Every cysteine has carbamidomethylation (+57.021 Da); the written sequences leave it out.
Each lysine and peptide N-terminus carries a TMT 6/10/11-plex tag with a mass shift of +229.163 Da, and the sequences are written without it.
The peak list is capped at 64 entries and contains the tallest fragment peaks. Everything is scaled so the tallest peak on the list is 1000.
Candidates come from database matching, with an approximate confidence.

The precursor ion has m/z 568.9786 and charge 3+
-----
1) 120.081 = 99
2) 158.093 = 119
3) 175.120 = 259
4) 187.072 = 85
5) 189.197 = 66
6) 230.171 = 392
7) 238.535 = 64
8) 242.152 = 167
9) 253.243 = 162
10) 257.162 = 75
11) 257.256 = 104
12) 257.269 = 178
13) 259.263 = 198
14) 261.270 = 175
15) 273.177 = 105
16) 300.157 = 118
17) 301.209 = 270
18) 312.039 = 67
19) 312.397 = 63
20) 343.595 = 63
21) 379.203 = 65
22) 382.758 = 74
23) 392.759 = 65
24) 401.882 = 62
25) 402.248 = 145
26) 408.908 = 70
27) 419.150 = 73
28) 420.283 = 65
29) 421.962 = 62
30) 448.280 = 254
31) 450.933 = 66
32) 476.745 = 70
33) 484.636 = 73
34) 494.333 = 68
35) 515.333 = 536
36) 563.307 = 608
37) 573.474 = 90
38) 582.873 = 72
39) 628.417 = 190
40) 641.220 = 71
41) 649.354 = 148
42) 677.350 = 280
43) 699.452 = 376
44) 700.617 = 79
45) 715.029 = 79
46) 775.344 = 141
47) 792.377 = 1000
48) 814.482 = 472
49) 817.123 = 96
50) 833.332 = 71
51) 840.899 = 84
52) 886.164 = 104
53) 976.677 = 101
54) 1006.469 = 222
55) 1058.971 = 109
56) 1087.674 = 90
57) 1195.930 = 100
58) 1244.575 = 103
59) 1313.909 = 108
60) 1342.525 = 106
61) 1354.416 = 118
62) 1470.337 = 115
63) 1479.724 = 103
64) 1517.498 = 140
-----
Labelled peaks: 792.377 b5, 563.307 b3, 515.333 y4, 814.482 y7, 230.171 whole tag, 699.452 y6, 677.350 b4, 301.209 b1, 175.120 y1, 448.280 b2, 1006.469 b7, 628.417 y5, 242.152 int. LQ, 649.354 a4, 402.248 y3, 775.344 b5-NH3, 158.093 y1-NH3, 300.157 int. DAI, 120.081 immonium F, 187.072 int. DA, 257.162 y2-NH3, 420.283 a2
Peptide call: AFDNDVDAILQVR
ID confidence: 90%
Modified residues: only the fixed ones; Chemical formula: C72[13C]4H122N19[15N]O24; Calculated monoisotopic mass: 1703.9045 Da; Error: +5.5 ppm; Matched intensity: 60%; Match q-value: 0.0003; Protein match: Propionyl-CoA carboxylase beta chain, mitochondrial (MGAL_10B075948, A0A8B6EPF5); Location: 57-69; Organism: Mytilus galloprovincialis; Measured neutral mass: 1703.914 Da; Residues whose order the peaks leave open: Q11-V12

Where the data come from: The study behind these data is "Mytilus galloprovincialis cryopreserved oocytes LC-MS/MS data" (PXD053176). The sample was prepared from Mytilus galloprovincialis. Sample details: material: oocytes; multiplexed conditions: seawater control, DMSO 1.5 M, ethylene glycol 1.5 M, each cryoprotectant with flash freezing or monitored slow freezing; fraction: 3. Protease used: trypsin. Acquired on LTQ Orbitrap Elite.